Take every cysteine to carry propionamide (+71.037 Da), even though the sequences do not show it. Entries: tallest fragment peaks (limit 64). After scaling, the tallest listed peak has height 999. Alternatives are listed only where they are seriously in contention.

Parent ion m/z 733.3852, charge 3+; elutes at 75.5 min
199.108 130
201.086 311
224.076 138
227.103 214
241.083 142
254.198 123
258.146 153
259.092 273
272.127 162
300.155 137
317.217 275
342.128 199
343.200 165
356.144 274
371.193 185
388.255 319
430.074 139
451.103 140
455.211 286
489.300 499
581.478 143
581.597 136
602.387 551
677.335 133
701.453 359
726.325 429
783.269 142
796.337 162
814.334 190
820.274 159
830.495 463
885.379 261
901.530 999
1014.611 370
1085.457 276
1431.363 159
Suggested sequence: EETPEEVAAEVLAEVITAAVK (confidence 0.99)
Modifications: none | Monoisotopic mass: 2197.1366 Da | Precursor mass error: -1.3 ppm | Source protein: A-kinase anchor protein 8 (Akap8, Q9DBR0) | Residues: 563-583 | Species: Mus musculus | Stretches of unproven order: T3-V7, A9-E10, A19-K21
Explained peaks: 317.217 is y3 | 388.255 is y4 | 489.300 is y5 | 602.387 is y6 | 701.453 is y7 | 830.495 is y8 | 901.530 is y9 | 1014.611 is y10 | 259.092 is b2 | 814.334 is b7 | 885.379 is b8 | 1085.457 is b10 | 241.083 is b2-18 | 342.128 is b3-18 | 796.337 is b7-18 | 199.108 is int. TP | 201.086 is int. AE | 227.103 is int. PE | 300.155 is int. EVA | 356.144 is int. PEE | 371.193 is int. EVAA | 455.211 is int. PEEV

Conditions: Origin (species): Mus musculus. Conditions of this sample: strain: NIH-3T3; material: fibroblast cells; treatment: retroviral transduction of ARHGAP36-LAP; time: 24 hours after transduction; medium: DMEM with 10% calf serum; extract: LAP tandem affinity purification (anti-GFP and S-protein beads), on-bead digest. Proteins were digested with trypsin.